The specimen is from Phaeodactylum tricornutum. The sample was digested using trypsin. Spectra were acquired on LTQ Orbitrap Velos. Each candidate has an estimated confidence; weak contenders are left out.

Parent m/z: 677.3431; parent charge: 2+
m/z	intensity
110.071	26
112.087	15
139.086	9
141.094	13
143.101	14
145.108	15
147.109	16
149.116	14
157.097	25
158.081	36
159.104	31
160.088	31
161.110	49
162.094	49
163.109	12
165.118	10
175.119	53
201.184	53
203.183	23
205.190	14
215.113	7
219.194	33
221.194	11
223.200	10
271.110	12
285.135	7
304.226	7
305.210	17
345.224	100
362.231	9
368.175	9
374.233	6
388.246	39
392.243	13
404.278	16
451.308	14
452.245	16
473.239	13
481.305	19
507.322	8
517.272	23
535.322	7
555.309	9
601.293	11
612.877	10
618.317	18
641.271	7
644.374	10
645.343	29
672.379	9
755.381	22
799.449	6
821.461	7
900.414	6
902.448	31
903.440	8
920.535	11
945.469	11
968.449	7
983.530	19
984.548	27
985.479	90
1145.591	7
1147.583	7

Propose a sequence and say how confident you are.
[iTRAQ8plex]-M[Oxidation]FHTGDLGR (almost certain, 99%)

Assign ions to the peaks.
ion	m/z
imm. H	110.071
imm. R-NH3	112.087
y1	175.119
y2-NH3	215.113
whole tag	305.210
y3	345.224
b1	452.245
y5	517.272
y6-NH3	601.293
y6	618.317
b3-CH4SO	672.379
y7	755.381
y8	902.448
b6-CH4SO	945.469

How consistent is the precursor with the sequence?
The calculated value is m/z 677.3480, and the resulting error is -7.2 ppm.